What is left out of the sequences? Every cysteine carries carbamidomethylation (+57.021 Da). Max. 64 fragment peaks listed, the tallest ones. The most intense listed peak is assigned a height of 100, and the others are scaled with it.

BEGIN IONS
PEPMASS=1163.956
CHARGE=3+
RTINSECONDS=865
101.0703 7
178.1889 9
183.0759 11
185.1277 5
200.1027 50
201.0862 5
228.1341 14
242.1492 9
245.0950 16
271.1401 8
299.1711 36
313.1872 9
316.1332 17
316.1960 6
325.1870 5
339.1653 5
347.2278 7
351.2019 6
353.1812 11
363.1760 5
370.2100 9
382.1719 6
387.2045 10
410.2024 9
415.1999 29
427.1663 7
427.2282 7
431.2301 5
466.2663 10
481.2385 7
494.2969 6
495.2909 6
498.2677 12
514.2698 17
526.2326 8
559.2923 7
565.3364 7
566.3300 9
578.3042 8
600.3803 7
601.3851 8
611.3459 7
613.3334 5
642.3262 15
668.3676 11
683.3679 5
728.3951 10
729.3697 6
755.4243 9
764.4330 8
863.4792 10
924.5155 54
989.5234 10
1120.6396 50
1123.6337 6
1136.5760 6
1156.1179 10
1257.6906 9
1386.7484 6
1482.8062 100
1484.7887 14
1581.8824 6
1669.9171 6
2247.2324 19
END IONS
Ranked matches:
  AQVQALGLAEAQPM[Oxidation]AVVQSVPGAHPVPVYAFSIK, 0.90
PTMs: oxidation on M14; Calculated mass: 3488.8490 Da; Matched intensity: 71%; Bond coverage: 15 of 33; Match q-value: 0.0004; Order not shown by the fragments: A1-Q2, L8-S19, P21-A23, P25-V26, P27-V28, S32-K34
Fragment matches: 101.0703 imm. Q, 183.0759 b2-NH3, 185.1277 int. AL, 200.1027 b2, 201.0862 int. AE, 228.1341 int. QV, 242.1492 int. ALG, 245.0950 int. PM[Oxidation], 299.1711 b3, 313.1872 int. QAL, 316.1332 int. PM[Oxidation]A, 325.1870 int. VPGA, 347.2278 y3, 363.1760 int. PGAH, 370.2100 int. QALG, 382.1719 int. YAF, 410.2024 b4-NH3, 415.1999 int. PM[Oxidation]AV, 427.2282 b4, 431.2301 int. PVYA, 481.2385 b5-NH3, 494.2969 y4, 498.2677 b5, 514.2698 int. PM[Oxidation]AVV, 565.3364 y5, 611.3459 b6, 642.3262 int. PM[Oxidation]AVVQ, 668.3676 b7, 728.3951 y6, 764.4330 b8-NH3, 924.5155 y8, 1120.6396 y10, 1257.6906 y11, 1482.8062 y14, 1581.8824 y15

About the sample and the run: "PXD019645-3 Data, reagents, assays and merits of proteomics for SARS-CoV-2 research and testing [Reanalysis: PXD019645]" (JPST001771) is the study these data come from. Digestion was done with trypsin. The experiment used Orbitrap Fusion Lumos as its mass spectrometer.